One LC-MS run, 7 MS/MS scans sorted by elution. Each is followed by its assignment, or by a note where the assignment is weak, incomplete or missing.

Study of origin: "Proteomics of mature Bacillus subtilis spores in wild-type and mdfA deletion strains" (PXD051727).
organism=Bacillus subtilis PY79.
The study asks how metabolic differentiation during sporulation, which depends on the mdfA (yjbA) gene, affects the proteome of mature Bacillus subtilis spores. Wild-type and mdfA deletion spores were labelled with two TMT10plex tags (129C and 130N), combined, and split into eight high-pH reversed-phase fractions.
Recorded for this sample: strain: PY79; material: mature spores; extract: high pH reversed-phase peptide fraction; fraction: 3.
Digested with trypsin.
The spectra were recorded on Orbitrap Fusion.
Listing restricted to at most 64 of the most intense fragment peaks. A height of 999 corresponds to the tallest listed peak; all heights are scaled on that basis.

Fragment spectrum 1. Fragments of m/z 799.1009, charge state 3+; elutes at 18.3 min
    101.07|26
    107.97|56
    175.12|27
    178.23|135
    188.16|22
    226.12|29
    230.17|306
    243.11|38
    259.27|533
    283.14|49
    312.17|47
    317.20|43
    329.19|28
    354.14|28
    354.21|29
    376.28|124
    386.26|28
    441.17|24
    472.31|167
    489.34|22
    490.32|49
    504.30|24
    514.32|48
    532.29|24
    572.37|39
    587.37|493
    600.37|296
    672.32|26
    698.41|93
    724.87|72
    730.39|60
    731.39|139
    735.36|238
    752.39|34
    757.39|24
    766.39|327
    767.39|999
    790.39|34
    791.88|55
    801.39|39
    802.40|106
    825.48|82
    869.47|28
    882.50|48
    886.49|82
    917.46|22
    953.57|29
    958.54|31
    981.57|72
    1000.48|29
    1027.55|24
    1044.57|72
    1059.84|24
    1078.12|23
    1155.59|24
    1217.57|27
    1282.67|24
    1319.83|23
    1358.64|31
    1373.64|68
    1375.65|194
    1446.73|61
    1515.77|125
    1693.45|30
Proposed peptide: NK[TMT6plex]QPQGVNQQSAGNQPNK[TMT6plex] (almost certain)
Theoretical neutral mass: 2394.2770 Da; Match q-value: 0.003; Source protein: Translation initiation factor IF-2 (infB, P17889); Species: Bacillus subtilis; Precursor neutral mass: 2394.281 Da
Fragment annotation:
376.28	y1
490.32	y2
587.37	y3
886.49	y6
1044.57	y8
472.31	b2
600.37	b3
825.48	b5
882.50	b6
981.57	b7
698.41	y4-NH3
869.47	y6-NH3
1027.55	y8-NH3
1155.59	y9-NH3
1282.67	y10-H2O
572.37	a3
953.57	a7
243.11	int. AGN
283.14	int. PQG
101.07	imm(Q)
230.17	tag ion

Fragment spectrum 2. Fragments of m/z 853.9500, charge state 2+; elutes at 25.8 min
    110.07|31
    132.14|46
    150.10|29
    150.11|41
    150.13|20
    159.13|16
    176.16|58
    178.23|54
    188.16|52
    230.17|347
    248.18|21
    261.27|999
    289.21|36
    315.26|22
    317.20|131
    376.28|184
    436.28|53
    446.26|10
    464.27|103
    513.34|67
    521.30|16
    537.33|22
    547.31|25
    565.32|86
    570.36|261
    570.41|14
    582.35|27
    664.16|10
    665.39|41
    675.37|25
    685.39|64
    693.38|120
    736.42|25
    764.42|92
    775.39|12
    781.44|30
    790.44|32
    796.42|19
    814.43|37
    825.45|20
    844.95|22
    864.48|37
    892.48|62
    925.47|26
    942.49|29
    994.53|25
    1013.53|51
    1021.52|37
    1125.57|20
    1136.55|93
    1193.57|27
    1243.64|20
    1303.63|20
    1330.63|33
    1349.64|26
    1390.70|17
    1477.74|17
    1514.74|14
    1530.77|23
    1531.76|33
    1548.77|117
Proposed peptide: [TMT6plex]-SFTQAQEDGHK[TMT6plex] at M+1 (almost certain)
Theoretical neutral mass: 1704.8837 Da; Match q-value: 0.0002; Source protein: Ketol-acid reductoisomerase (NADP(+)) (ilvC, P37253); Species: Bacillus subtilis; Precursor neutral mass: 1705.885 Da (M+1 peak)
Fragment annotation:
376.28	y1
513.34	y2
570.36	y3
685.39	y4
814.43	y5
942.49	y6
1013.53	y7
317.20	b1
464.27	b2
565.32	b3
693.38	b4
764.42	b5
892.48	b6
1021.52	b7
1136.55	b8
1193.57	b9
1330.63	b10
796.42	y5-H2O
925.47	y6-NH3
446.26	b2-H2O
547.31	b3-H2O
675.37	b4-H2O
289.21	a1
436.28	a2
537.33	a3
665.39	a4
736.42	a5
864.48	a6
110.07	imm(H)
230.17	tag ion

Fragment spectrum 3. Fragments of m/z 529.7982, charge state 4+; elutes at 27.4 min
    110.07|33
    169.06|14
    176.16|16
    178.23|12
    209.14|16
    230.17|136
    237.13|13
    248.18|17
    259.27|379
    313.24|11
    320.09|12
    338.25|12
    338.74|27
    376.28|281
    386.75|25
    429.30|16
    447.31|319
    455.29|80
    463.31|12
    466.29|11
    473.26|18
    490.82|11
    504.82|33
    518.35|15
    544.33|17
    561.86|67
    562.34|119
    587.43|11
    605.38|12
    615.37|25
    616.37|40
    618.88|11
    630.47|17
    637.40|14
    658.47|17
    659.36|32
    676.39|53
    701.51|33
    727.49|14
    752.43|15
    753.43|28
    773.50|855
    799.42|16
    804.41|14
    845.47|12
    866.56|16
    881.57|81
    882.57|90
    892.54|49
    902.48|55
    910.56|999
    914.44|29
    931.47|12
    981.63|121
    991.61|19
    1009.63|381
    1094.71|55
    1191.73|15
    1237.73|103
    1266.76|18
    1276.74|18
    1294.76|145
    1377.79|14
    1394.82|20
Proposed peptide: [TMT6plex]-K[TMT6plex]AN[Deamidated]HVINGM[Oxidation]NDAK[TMT6plex] (almost certain)
Theoretical neutral mass: 2115.1715 Da; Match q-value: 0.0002; Source protein: Small, acid-soluble spore protein O (sspO, P71031); Species: Bacillus subtilis; Precursor neutral mass: 2115.164 Da
Fragment annotation:
376.28	y1
447.31	y2
562.34	y3
676.39	y4
587.43	b1
658.47	b2
773.50	b3
910.56	b4
1009.63	b5
561.86	b6^2
618.88	b7^2
429.30	y2-H2O
544.33	y3-H2O
659.36	y4-NH3
892.54	b4-H2O
991.61	b5-H2O
1276.74	b8-NH3
630.47	a2
981.63	a5
209.14	int. HV-CO
237.13	int. HV
110.07	imm(H)
230.17	tag ion

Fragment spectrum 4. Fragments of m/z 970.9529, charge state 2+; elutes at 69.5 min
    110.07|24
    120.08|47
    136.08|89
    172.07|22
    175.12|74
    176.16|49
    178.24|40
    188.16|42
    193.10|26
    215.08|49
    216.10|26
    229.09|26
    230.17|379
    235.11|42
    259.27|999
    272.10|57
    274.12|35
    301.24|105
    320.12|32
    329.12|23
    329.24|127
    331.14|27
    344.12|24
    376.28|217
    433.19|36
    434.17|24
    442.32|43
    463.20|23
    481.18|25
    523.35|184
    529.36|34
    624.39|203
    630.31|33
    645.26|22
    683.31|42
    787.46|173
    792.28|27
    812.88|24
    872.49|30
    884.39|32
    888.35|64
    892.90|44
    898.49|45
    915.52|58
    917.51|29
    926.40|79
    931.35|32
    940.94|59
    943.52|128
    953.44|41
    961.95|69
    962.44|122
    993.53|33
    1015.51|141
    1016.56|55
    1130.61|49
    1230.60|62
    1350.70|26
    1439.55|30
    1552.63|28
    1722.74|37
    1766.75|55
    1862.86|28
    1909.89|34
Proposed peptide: [TMT6plex]-VISWYDNESGYSNR and a sodium ion in place of a proton (+21.982 Da), position not fixed by the fragments (about even)
Precursor neutral mass: 1939.891 Da
Fragment annotation:
175.12	y1
683.31	y6
926.40	y8
329.24	b1
442.32	b2
529.36	b3
1015.51	b6
301.24	a1
961.95	precursor-H2O^2
962.44	precursor-NH3^2
136.08	imm(Y)
230.17	tag ion

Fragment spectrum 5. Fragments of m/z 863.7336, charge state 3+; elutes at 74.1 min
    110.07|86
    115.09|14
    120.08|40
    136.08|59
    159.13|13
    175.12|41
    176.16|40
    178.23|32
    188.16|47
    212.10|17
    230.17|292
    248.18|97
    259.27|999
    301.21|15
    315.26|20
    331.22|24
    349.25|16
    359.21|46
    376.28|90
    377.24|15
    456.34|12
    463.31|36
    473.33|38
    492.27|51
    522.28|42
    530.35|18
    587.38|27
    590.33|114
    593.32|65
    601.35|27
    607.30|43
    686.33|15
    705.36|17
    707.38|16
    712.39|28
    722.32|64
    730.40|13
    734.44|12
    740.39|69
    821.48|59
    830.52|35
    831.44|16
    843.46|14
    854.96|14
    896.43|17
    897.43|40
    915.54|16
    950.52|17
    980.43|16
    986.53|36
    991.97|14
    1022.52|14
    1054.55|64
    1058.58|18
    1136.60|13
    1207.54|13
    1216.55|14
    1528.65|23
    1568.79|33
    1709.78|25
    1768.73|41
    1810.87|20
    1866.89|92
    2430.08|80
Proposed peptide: [TMT6plex]-FDDNGGGSVYYEPNSFGGPK[TMT6plex], carrying an aluminium ion in place of three protons (+23.958 Da) at an undetermined site (about even)
Precursor neutral mass: 2588.179 Da
Fragment annotation:
376.28	y1
473.33	y2
530.35	y3
587.38	y4
734.44	y5
821.48	y6
991.97	y17^2
377.24	b1
492.27	b2
607.30	b3
1768.73	b14
359.21	y5-NH3^2
897.43	y15-H2O^2
349.25	a1
120.08	imm(F)
136.08	imm(Y)
230.17	tag ion

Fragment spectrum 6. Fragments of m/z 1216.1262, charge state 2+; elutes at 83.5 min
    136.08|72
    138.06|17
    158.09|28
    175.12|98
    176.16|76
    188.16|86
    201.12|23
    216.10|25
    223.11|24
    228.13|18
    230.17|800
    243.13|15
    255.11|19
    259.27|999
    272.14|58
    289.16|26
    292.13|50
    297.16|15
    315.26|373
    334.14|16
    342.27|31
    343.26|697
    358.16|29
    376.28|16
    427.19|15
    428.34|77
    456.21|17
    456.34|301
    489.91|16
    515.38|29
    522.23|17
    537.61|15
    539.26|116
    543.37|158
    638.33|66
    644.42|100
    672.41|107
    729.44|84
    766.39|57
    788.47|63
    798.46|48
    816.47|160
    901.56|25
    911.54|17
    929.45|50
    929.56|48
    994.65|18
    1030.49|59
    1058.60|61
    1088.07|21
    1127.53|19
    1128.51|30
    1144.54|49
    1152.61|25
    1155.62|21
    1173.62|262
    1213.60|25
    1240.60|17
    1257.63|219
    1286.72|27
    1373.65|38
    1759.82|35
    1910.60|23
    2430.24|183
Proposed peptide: [TMT6plex]-LISEGSLEDINTYQVSYNR at M+1 (almost certain)
Theoretical neutral mass: 2429.2277 Da; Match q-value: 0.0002; Source protein: scyllo-inositol 2-dehydrogenase (NADP(+)) IolW (iolW, O32223); Species: Bacillus subtilis; Precursor neutral mass: 2430.238 Da (M+1 peak)
Fragment annotation:
175.12	y1
289.16	y2
539.26	y4
638.33	y5
766.39	y6
929.45	y7
1030.49	y8
1144.54	y9
1257.63	y10
343.26	b1
456.34	b2
543.37	b3
672.41	b4
729.44	b5
816.47	b6
929.56	b7
1058.60	b8
1173.62	b9
1286.72	b10
158.09	y1-NH3
272.14	y2-NH3
522.23	y4-NH3
1240.60	y10-NH3
798.46	b6-H2O
911.54	b7-H2O
315.26	a1
428.34	a2
515.38	a3
644.42	a4
788.47	a6
901.56	a7
2430.24	precursor
201.12	int. IS
216.10	int. NT
228.13	int. IN
243.13	int. LE
292.13	int. YQ
358.16	int. LED
136.08	imm(Y)
230.17	tag ion

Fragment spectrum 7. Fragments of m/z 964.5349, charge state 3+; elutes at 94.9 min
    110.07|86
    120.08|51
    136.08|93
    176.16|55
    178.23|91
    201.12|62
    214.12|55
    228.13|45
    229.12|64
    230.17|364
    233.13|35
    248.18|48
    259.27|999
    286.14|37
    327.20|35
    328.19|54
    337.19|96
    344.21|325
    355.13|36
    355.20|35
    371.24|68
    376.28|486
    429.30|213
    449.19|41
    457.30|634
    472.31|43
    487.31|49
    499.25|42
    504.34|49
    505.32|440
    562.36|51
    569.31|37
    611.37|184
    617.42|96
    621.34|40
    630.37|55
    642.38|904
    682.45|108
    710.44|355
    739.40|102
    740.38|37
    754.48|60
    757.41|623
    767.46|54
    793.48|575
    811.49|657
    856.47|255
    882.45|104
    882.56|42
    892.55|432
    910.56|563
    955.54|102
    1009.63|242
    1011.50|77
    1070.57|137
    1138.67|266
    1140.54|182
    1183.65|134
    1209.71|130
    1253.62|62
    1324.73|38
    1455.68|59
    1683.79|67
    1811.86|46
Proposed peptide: [TMT6plex]-GELTHDEEISDLDQIVLHLQK[TMT6plex] at M+1 (highly likely)
Theoretical neutral mass: 2889.5489 Da; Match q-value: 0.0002; Source protein: Uncharacterized protein YmzB (ymzB, O31786); Species: Bacillus subtilis; Precursor neutral mass: 2890.583 Da (M+1 peak)
Fragment annotation:
376.28	y1
504.34	y2
617.42	y3
754.48	y4
630.37	b4
882.45	b6
1011.50	b7
1140.54	b8
1253.62	b9
1455.68	b11
1683.79	b13
1811.86	b14
487.31	y2-NH3
110.07	imm(H)
230.17	tag ion